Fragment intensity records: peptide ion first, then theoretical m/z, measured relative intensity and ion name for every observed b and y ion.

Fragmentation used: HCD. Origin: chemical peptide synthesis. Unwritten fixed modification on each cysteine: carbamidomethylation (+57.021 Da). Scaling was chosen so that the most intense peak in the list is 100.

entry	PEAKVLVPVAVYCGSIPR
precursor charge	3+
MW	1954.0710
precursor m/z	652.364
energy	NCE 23
   ProductMz Relative [%]        label
--------------------------------------
     175.119            5           y1
     227.103            6           b2
     272.172           47           y2
     298.140            2           b3
     345.174           16         y6++
     369.231           10         b7++
     385.256            9           y3
     417.758           21         b8++
     426.235            2           b4
     426.705           51         y7++
     467.292           33         b9++
     472.288           10           y4
     476.239           16         y8++
     502.811          100        b10++
     511.758            8         y9++
     529.309           55           y5
     552.345           78        b11++
     609.819           51        y11++
     633.876           22        b12++
     638.387            6           b6
     659.353            5        y12++
     689.340           79           y6
     713.892            9        b13++
     737.456           42           b7
     742.403            4        b14++
     785.919            8        b15++
     842.461            9        b16++
     852.403           77           y7
     933.577            7           b9
     951.472           26           y8
    1004.614           25          b10
    1022.509           25           y9
    1103.682           16          b11
    1218.630            5          y11

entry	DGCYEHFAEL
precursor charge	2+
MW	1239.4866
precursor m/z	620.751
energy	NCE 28
   ProductMz Relative [%]        label
--------------------------------------
     132.102          100           y1
     173.056           17           b2
     261.145           16           y2
     333.086           59           b3
     455.163           13         b7++
     490.682           11         b8++
     496.150            2           b4
     534.726            6         y8++
     555.203            6         b9++
     616.309           20           y5
     625.192            5           b5
     745.352           14           y6
     762.251           31           b6
     908.415           41           y7
     909.320           37           b7
     980.357           83           b8
    1068.446            8           y8
    1109.399           71           b9

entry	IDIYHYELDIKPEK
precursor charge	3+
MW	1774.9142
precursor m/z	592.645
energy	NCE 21
   ProductMz Relative [%]        label
--------------------------------------
     147.113           13           y1
     229.118           66           b2
     251.155            2         y4++
     276.155            1           y2
     307.697           97         y5++
     321.666            1         b5++
     342.202           16           b3
     365.211            8         y6++
     373.208           23           y3
     403.198            1         b6++
     421.753           24         y7++
     467.719           11         b7++
     501.303           10           y4
     505.266            3           b4
     524.261            5         b8++
     567.806           15         y9++
     581.774            9         b9++
     614.387           10           y5
     636.335           37        y10++
     638.316            1        b10++
     642.325            5           b5
     702.364            1        b11++
     717.867           53        y11++
     729.414            9           y6
     774.409           86        y12++
     805.388            1           b6
     815.412           12        b13++
     831.922          100        y13++
     842.498            4           y7
     934.430           11           b7
     971.541            2           y8
    1047.515            2           b8
    1162.542           16           b9
    1275.626            3          b10

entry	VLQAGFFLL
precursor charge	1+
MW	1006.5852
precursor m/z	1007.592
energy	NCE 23
   ProductMz Relative [%]        label
--------------------------------------
     341.218           13           b3
     412.255           10           b4
     616.345           44           b6
     667.381           18           y6
     763.414           88           b7
     795.440           18           y7
     876.498          100           b8

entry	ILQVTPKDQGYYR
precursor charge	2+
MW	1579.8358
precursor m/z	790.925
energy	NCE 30
   ProductMz Relative [%]        label
--------------------------------------
     175.119            5           y1
     227.175           12           b2
     355.234           42           b3
     454.302            8           b4
     513.754           14         y8++
     555.350            5           b5
     558.267            3           y4
     564.278           12         y9++
     613.812            3        y10++
     677.841           27        y11++
     686.326           18           y5
     734.383           23        y12++
     801.353           10           y6
     895.525            4           b8
     929.448            3           y7
    1026.500          100           y8
    1127.548           53           y9
    1226.616           26          y10
    1354.675            9          y11

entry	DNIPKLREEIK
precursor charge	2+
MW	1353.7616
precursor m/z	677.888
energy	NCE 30
   ProductMz Relative [%]        label
--------------------------------------
     147.113           34           y1
     230.077          100           b2
     260.197           20           y2
     343.161            8           b3
     389.239            2           y3
     506.811           85         y8++
     518.282            2           y4
     548.293           12         b9++
     563.353           10         y9++
     604.835            8        b10++
     620.375           23        y10++
     674.383            4           y5
     681.393            2           b6
     787.467            7           y6
     915.562            5           y7
    1012.615           90           y8
    1095.579           13           b9
    1208.663            5          b10

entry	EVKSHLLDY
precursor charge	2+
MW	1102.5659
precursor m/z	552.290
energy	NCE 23
   ProductMz Relative [%]        label
--------------------------------------
     182.081           27           y1
     229.118           22           b2
     297.108           80           y2
     347.698           10         b6++
     404.240           17         b7++
     410.192           18           y3
     438.235           15         y7++
     444.245            4           b4
     461.753          100         b8++
     487.769           28         y8++
     523.276            7           y4
     581.304           11           b5
     660.335            3           y5
     694.388           34           b6
     747.367           10           y6
     807.472           41           b7
     875.462           44           y7
     922.499           11           b8

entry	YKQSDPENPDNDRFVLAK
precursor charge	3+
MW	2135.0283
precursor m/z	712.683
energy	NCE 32
   ProductMz Relative [%]        label
--------------------------------------
     147.113           22           y1
     218.150           29           y2
     292.166           34           b2
     331.234           12           y3
     420.224           27           b3
     587.814           14        y10++
     622.283           18           b5
     644.836           15        y11++
     757.884          100        y13++
     815.397           13        y14++
     858.913           23        y15++
     922.942           28        y16++
    1174.621           38          y10
    1514.760            5          y13

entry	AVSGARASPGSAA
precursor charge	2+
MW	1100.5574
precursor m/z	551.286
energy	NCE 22
   ProductMz Relative [%]        label
--------------------------------------
     161.092           42           y2
     171.113           51           b2
     248.124            8           y3
     258.145            9           b3
     305.146            1           y4
     315.166            1           b4
     350.690            1         b8++
     386.203            4           b5
     399.217            3         b9++
     402.198           93           y5
     422.717            1        y10++
     427.728            5        b10++
     466.233           31        y11++
     471.244           58        b11++
     489.230            9           y6
     506.762          100        b12++
     515.767            4        y12++
     560.267            2           y7
     613.342            7           b7
     700.374           70           b8
     716.369            3           y8
     787.406            2           y9
     797.426            1           b9
     844.427            8          y10
     854.448            9          b10
     931.459           53          y11
     941.480           34          b11
    1012.517            2          b12
    1030.528            1          y12

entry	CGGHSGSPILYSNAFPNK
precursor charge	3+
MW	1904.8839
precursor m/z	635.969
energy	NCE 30
   ProductMz Relative [%]        label
--------------------------------------
     147.113            5           y1
     261.156            8           y2
     278.600            1         b6++
     322.116            4         b7++
     358.208          100           y3
     370.643           36         b8++
     412.140            5           b4
     427.185           15         b9++
     470.730            4         y8++
     483.727           17        b10++
     499.172            3           b5
     505.277           25           y4
     556.193            1           b6
     565.258            7        b11++
     576.314           13           y5
     608.774            4        b12++
     643.225           35           b7
     665.796            1        b13++
     690.357           23           y6
     701.314           14        b14++
     740.278            4           b8
     777.389           55           y7
     853.362           80           b9
     940.452           54           y8
     966.446           42          b10
    1053.536           24           y9
    1129.510            5          b11
    1166.620            1          y10

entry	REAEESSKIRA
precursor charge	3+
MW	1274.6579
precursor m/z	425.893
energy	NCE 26
   ProductMz Relative [%]        label
--------------------------------------
     287.687           31         y5++
     331.203           64         y6++
     357.188           26           b3
     359.240           66           y3
     395.725           24         y7++
     486.231           85           b4
     487.335           47           y4
     574.367           51           y5
     615.273          100           b5
     661.399           30           y6
     702.305           32           b6
     789.337           22           b7

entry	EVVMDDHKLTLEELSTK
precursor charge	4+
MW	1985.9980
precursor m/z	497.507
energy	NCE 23
   ProductMz Relative [%]        label
--------------------------------------
     147.113            6           y1
     224.642            6         y4++
     229.118            2           b2
     248.160            2           y2
     335.193           28           y3
     448.277           20           y4
     471.924            7       y12+++
     510.267           22       y13+++
     553.947          100       y14+++
     577.319           19           y5
     586.970           84       y15+++
     649.869            2        y11++
     706.362            7           y6
     707.383            6        y12++
     764.896           13        y13++
     830.417            5        y14++

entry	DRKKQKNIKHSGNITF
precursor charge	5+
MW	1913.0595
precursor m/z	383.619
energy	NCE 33
   ProductMz Relative [%]        label
--------------------------------------
     166.086          100           y1
     264.666            6         b4++
     267.134            5           y2
     272.135            6           b2
     328.696            6         b5++
     377.537            2       y10+++
     380.218            7           y3
     392.743           19         b6++
     400.230            7           b3
     426.258            2       b10+++
     449.764            8         b7++
     455.269            8       b11+++
     474.276           23       b12+++
     508.780            7         y9++
     512.290           79       b13+++
     528.325            8           b4
     549.985            4       b14+++
     570.354            8         b9++
     638.883            6        b10++
     656.384            7           b5
     682.399            5        b11++
     710.910            6        b12++
     767.932           18        b13++
     784.479            2           b6
    1139.701            2           b9